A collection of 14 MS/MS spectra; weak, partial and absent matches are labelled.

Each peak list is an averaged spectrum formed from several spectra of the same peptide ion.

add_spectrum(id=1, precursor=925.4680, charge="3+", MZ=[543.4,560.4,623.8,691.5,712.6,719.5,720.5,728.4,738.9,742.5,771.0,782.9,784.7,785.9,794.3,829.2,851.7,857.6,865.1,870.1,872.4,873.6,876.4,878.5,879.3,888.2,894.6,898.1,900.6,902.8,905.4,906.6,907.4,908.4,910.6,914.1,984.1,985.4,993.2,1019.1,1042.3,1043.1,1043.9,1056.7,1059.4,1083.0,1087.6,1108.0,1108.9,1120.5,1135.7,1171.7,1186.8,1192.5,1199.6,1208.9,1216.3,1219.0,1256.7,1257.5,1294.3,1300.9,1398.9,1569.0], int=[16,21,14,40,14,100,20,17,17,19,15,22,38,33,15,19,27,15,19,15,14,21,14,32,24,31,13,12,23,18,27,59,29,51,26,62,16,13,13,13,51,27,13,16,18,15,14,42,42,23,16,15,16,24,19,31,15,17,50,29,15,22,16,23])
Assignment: (+304.21)-TYPEEMIQ(+0.98)TGISTIDVMNSIAR
Reliability: 0.90
Alternative assignments: nothing close
Matched intensity: 27%
Order not shown by the fragments: T1-T9, G10-I11, S12-I14, N18-S19, I20-A21
Ions assigned:
mz,ion
560.4,y(5)
691.5,y(6) +M
905.4,y(8) +DV
1398.9,b(9)
1569.0,b(11) +GI
784.7,b(11)²⁺
993.2,b(15)²⁺
1042.3,b(16)²⁺ +V
1108.0,b(17)²⁺ +M
1208.9,b(19)²⁺ +NS
1300.9,b(21)²⁺ +IA
543.4,y(5)-NH3
906.6,b(5)-H2O
870.1,b(13)-H2O²⁺
984.1,b(15)-H2O²⁺

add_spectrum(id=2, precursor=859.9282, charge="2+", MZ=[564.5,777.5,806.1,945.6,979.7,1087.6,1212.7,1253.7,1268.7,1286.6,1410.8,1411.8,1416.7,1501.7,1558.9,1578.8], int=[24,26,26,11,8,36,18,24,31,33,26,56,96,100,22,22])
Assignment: (+304.21)-YFC(+57.02)EFC(+57.02)GK(+304.21)
Reliability: 0.60
Alternative assignments: something else (0.40)
Ions assigned:
mz,ion
1268.7,b(7)

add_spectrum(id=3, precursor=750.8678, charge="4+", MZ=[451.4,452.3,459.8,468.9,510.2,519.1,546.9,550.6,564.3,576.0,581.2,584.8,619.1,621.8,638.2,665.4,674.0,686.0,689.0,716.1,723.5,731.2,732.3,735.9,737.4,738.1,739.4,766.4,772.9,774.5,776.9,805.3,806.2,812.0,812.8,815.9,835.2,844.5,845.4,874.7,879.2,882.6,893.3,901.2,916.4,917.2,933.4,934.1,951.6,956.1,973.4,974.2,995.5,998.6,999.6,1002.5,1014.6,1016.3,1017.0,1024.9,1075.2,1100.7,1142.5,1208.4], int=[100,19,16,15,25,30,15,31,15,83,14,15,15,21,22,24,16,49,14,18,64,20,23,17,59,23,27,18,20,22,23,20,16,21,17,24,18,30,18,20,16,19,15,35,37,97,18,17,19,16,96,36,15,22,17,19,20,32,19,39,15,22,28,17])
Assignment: (+304.21)-C(+57.02)SDVSTTIDSSLTMVMGDDMVK(+304.21)
Reliability: 0.90
Alternative assignments: nothing close
Matched intensity: 26%
Order not shown by the fragments: C1-V4, S5-T7, D9-S10, S11-L12, M14-M16, G17-M20
Ions assigned:
mz,ion
451.4,y(1) +K(+304.21)
550.6,y(2) +V
665.4,y(9)²⁺
716.1,y(10)²⁺ +T
815.9,y(12)²⁺ +SL
917.2,y(14)²⁺ +DS
973.4,y(15)²⁺ +I
766.4,b(4)
1017.0,b(16)²⁺
452.3,y(1) iso1

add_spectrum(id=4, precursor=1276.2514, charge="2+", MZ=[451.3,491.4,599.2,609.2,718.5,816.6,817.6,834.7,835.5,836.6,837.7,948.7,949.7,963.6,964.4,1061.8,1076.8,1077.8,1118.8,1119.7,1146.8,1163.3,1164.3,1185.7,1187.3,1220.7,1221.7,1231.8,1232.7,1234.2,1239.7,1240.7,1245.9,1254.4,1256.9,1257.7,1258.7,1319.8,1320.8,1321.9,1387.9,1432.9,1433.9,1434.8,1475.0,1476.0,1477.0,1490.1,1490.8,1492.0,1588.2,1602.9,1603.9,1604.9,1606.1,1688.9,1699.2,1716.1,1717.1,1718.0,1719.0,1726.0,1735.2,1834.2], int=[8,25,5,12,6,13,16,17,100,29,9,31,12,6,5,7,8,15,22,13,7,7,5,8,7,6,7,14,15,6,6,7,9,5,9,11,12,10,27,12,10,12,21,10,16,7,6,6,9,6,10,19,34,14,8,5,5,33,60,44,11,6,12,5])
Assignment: (+304.21)-AN(+0.98)NLVFLSGVLGLIPETGK(+304.21)
Reliability: 0.85
Alternative assignments: (+304.21)-ANN(+0.98)LVFLSGVLGLIPETGK(+304.21) (0.15)
Matched intensity: 67%
Order not shown by the fragments: A1-N2, N3-L4, P15-G18
Ions assigned (top candidate):
mz,ion
451.3,y(1) +K(+304.21)
835.5,y(5)
948.7,y(6) +I
1061.8,y(7) +L
1118.8,y(8) +G
1231.8,y(9) +L
1387.9,y(11) +GV
1475.0,y(12) +S
1588.2,y(13) +L
1735.2,y(14) +F
1834.2,y(15) +V
491.4,b(2) +(+304.21)-AN(+0.98)
718.5,b(4) +NL
817.6,b(5) +V
1077.8,b(7) +FL
1221.7,b(9) +SG
1320.8,b(10) +V
1433.9,b(11) +L
1490.8,b(12) +G
1603.9,b(13) +L
1717.1,b(14) +I
1146.8,b(8)-H2O
1699.2,b(14)-H2O
836.6,y(5) iso1
949.7,y(6) iso1
1119.7,y(8) iso1
1321.9,b(10) iso1
1434.8,b(11) iso1
1476.0,y(12) iso1
1492.0,b(12) iso1
1604.9,b(13) iso1
1718.0,b(14) iso1

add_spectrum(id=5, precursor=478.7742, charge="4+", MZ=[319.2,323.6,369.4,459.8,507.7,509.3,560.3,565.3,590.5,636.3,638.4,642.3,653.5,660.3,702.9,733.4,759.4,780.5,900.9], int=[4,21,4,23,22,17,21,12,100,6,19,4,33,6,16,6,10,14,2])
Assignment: (+304.21)-IDISGQNSWVGK(+304.21)
Reliability: 0.60
Alternative assignments: something else (0.40)
Ions assigned:
mz,ion
590.5,y(8)²⁺
323.6,b(3)²⁺ +(+304.21)-IDI
733.4,b(4) +S
459.8,b(6)²⁺ +GQ
560.3,b(8)²⁺ +NS
653.5,b(9)²⁺ +W
702.9,b(10)²⁺ +V
507.7,b(7)-H2O²⁺

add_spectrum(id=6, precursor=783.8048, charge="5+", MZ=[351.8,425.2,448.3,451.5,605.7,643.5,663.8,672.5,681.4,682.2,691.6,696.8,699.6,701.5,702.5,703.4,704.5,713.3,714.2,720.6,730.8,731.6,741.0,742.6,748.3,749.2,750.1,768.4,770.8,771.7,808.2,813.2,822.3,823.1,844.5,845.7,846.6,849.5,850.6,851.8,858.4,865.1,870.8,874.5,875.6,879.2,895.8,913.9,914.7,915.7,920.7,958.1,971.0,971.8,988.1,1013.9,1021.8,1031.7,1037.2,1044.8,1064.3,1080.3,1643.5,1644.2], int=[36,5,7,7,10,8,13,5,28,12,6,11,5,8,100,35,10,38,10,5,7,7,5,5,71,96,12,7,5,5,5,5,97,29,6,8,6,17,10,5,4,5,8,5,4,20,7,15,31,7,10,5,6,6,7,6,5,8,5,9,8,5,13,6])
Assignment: (+304.21)-TIDNFFNETEQLAFNPGLVVPGIYYSDDK(+304.21)
Reliability: 0.90
Alternative assignments: nothing close
Matched intensity: 30%
Order not shown by the fragments: T1-N4, F5-Q11, A13-F14, P16-V19, V20-Y25, D27-K29
Ions assigned:
mz,ion
681.4,y(3) +DDK(+304.21)
768.4,y(4) +S
730.8,y(10)²⁺
913.9,y(14)²⁺
971.0,y(15)²⁺ +N
1080.3,y(17)²⁺ +AF
748.3,b(4)
1643.5,b(11)
822.3,b(11)²⁺
879.2,b(12)²⁺ +L
988.1,b(14)²⁺ +AF
1044.8,y(16)²⁺ or b(15)²⁺
682.2,y(3) iso1

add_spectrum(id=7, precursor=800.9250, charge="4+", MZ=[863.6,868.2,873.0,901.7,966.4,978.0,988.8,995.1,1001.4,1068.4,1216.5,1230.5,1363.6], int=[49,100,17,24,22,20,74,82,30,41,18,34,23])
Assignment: (+304.21)-EAQETTTDIQVVNDSTWDSLVLK(+304.21)
Reliability: 0.60
Alternative assignments: something else (0.40)
Ions assigned:
mz,ion
863.6,y(5)
1068.4,y(16)²⁺

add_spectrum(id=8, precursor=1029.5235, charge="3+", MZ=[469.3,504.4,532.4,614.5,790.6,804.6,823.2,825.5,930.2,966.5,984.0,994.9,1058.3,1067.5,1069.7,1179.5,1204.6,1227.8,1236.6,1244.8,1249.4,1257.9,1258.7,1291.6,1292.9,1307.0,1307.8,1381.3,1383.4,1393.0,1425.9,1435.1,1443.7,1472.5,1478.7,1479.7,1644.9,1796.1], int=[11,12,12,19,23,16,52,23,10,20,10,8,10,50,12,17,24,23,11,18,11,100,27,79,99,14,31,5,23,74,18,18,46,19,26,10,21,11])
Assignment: (+304.21)-NLTGIYNFTNPGVVSHN(+0.98)EILEMYR
Reliability: 0.45
Alternative assignments: (+304.21)-NLTGIYNFTN(+0.98)PGVVSHNEILEMYR (0.30); (+304.21)-NLTGIYN(+0.98)FTNPGVVSHNEILEMYR (0.10); something else (0.15)
Ions assigned (top candidate):
mz,ion
469.3,y(3) +MYR
1292.9,y(10)
1644.9,y(14)
823.2,y(14)²⁺
532.4,b(2) +(+304.21)-NL
966.5,b(6)
614.5,b(8)²⁺ +NF
1067.5,b(17)²⁺
1425.9,b(10)-NH3
504.4,a(2)
1227.8,b(8) or y(21)²⁺

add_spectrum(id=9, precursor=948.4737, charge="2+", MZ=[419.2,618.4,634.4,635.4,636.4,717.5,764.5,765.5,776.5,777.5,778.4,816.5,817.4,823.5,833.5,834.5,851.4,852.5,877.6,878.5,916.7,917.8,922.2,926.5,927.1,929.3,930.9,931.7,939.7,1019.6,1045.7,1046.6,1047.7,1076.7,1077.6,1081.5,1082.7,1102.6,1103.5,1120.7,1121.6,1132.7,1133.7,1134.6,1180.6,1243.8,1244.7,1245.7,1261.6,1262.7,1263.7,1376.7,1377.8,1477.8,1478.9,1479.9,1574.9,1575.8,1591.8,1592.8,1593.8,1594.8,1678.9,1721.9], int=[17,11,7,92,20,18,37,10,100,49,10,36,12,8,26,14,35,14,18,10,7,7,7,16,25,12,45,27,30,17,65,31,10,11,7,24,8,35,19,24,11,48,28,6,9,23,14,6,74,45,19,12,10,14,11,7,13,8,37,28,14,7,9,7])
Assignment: (+304.21)-NTDESPATPGQYGVR
Reliability: 0.99
Alternative assignments: nothing close
Matched intensity: 66%
Order not shown by the fragments: P6-A7, P9-V14
Ions assigned:
mz,ion
776.5,y(7)
877.6,y(8) +T
1045.7,y(10) +PA
1132.7,y(11) +S
1261.6,y(12) +E
1376.7,y(13) +D
1477.8,y(14) +T
419.2,b(1) +(+304.21)-N
635.4,b(3) +TD
764.5,b(4) +E
851.4,b(5) +S
1019.6,b(7) +PA
1120.7,b(8) +T
1721.9,b(14)
1243.8,y(12)-H2O
618.4,b(3)-NH3
833.5,b(5)-H2O
1102.6,b(8)-H2O
823.5,a(5)
939.7,precursor-H2O²⁺
636.4,b(3) iso1
765.5,b(4) iso1
777.5,y(7) iso1
852.5,b(5) iso1
878.5,y(8) iso1
1046.6,y(10) iso1
1103.5,b(8)-H2O iso1
1121.6,b(8) iso1
1133.7,y(11) iso1
1262.7,y(12) iso1
1377.8,y(13) iso1
1478.9,y(14) iso1

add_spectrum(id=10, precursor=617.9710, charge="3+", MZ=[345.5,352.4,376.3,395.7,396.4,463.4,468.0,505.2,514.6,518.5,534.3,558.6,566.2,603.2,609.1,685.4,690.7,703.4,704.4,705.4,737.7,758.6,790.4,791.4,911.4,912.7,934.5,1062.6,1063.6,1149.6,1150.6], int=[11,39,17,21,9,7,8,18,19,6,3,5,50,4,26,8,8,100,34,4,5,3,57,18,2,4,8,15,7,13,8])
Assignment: (+304.21)-ASLDENQSPTSGGER
Reliability: 0.90
Alternative assignments: nothing close
Matched intensity: 78%
Order not shown by the fragments: L3-N6, P9-T10, S11-R15
Ions assigned:
mz,ion
505.2,y(5)
703.4,y(7) +PT
352.4,y(7)²⁺
790.4,y(8) +S
395.7,y(8)²⁺
376.3,b(1) +(+304.21)-A
463.4,b(2) +S
934.5,b(6)
1062.6,b(7) +Q
1149.6,b(8) +S
685.4,y(7)-H2O
566.2,b(8)-H2O²⁺
704.4,y(7) iso1
791.4,y(8) iso1
1063.6,b(7) iso1
1150.6,b(8) iso1

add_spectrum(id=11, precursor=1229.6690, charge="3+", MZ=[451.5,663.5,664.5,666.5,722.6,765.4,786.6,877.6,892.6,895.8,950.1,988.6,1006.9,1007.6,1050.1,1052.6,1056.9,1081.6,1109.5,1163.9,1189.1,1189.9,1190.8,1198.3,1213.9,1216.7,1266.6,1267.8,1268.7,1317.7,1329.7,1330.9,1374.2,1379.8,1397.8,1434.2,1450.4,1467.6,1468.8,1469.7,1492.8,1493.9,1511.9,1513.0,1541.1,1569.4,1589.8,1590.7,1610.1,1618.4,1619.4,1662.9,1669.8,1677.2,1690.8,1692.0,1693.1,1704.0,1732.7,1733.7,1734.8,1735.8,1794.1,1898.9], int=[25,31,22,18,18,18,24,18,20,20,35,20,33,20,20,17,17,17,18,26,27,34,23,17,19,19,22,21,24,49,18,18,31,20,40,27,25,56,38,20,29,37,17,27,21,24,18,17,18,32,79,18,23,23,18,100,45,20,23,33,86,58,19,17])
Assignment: (+304.21)-VVSVGDGIAQVYGLNEIQAGEMVLFAN(+0.98)GVK(+304.21)
Reliability: 0.60
Alternative assignments: something else (0.40)
Ions assigned:
mz,ion
451.5,y(1) +K(+304.21)
722.6,y(4) +N(+0.98)GV
1329.7,b(11)
1492.8,b(12) +Y
1662.9,b(14) +GL
1109.5,b(19)²⁺
1317.7,b(23)²⁺
1374.2,b(24)²⁺ +L
1569.4,b(28)²⁺
1266.6,y(9)-NH3
1610.1,b(29)-H2O²⁺
1267.8,y(9)-NH3 iso1
1330.9,b(11) iso1

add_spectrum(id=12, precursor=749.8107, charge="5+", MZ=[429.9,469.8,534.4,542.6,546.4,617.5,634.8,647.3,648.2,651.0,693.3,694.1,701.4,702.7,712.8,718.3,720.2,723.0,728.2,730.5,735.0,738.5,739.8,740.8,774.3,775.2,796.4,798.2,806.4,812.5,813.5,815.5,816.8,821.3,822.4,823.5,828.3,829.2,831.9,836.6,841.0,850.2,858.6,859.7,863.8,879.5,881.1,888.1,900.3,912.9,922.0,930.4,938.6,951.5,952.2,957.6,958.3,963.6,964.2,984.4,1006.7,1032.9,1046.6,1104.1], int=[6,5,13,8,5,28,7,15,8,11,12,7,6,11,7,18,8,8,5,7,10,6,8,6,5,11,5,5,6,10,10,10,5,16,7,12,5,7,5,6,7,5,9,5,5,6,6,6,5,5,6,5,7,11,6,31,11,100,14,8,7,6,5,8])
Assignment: (+304.21)-AGLALQPIATALFANSPFTEGK(+304.21)PN(+0.98)GFLSM(+15.99)R
Reliability: 0.80
Alternative assignments: (+304.21)-AGLALQPIATALFAN(+0.98)SPFTEGK(+304.21)PNGFLSM(+15.99)R (0.05)
Ions assigned (top candidate):
mz,ion
951.5,y(14)²⁺
963.6,y(24)³⁺
546.4,b(3) +(+304.21)-AGL
617.5,b(4) +A
730.5,b(5) +L
858.6,b(6) +Q
823.5,y(7)-H2O
957.6,y(24)-H2O³⁺ or y(24)-NH3³⁺
859.7,b(6) iso1

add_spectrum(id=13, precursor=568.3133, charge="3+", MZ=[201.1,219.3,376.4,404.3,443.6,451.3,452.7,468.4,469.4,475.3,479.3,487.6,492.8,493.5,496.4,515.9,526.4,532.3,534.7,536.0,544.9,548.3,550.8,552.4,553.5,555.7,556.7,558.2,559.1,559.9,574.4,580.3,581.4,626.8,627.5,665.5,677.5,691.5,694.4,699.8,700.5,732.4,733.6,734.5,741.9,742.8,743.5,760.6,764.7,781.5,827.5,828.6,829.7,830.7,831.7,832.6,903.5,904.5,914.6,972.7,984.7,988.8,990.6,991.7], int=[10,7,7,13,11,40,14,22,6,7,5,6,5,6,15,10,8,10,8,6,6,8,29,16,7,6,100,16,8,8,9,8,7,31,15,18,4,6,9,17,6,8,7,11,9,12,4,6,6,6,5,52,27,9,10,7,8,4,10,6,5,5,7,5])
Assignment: (+304.21)-VAVC(+57.02)STSNEK(+304.21)
Reliability: 0.99
Alternative assignments: nothing close
Matched intensity: 22%
Order not shown by the fragments: S5-T6
Ions assigned:
mz,ion
451.3,y(1) +K(+304.21)
580.3,y(2) +E
694.4,y(3) +N
781.5,y(4) +S
404.3,b(1) +(+304.21)-V
475.3,b(2) +A
574.4,b(3) +V
734.5,b(4) +C(+57.02)
626.8,b(9)²⁺
452.7,b(6)-H2O²⁺
496.4,b(7)-H2O²⁺
376.4,a(1)

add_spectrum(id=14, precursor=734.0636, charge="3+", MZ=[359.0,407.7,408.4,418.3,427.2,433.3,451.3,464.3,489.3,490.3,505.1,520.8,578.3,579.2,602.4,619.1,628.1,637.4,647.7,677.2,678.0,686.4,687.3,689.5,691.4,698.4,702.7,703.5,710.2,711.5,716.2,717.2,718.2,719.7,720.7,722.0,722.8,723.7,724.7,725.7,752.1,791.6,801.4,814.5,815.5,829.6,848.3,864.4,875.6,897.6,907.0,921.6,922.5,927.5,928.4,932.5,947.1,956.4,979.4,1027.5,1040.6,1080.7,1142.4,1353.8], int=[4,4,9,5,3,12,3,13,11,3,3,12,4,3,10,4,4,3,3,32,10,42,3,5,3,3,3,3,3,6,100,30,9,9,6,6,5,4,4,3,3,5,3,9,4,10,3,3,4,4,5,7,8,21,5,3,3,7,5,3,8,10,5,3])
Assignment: (+304.21)-QGPNILLDDTLPTEVDR
Reliability: 0.99
Alternative assignments: nothing close
Matched intensity: 60%
Order not shown by the fragments: G2-I5, D9-T10, T13-R17
Ions assigned:
mz,ion
716.2,y(6)
829.6,y(7) +L
637.4,y(11)²⁺
433.3,b(1) +(+304.21)-Q
814.5,b(5)
927.5,b(6) +L
464.3,b(6)²⁺
1040.6,b(7) +L
520.8,b(7)²⁺
578.3,b(8)²⁺ +D
686.4,b(10)²⁺ +DT
791.6,b(12)²⁺ +LP
602.4,y(5)-NH3
698.4,y(6)-H2O
1353.8,b(10)-H2O
677.2,b(10)-H2O²⁺
717.2,y(6) iso1
815.5,b(5) iso1
928.4,b(6) iso1

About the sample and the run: The sample comes from Arabidopsis thaliana. Dissociation method: CID. MS2 resolution: low (0.5 m/z tolerance).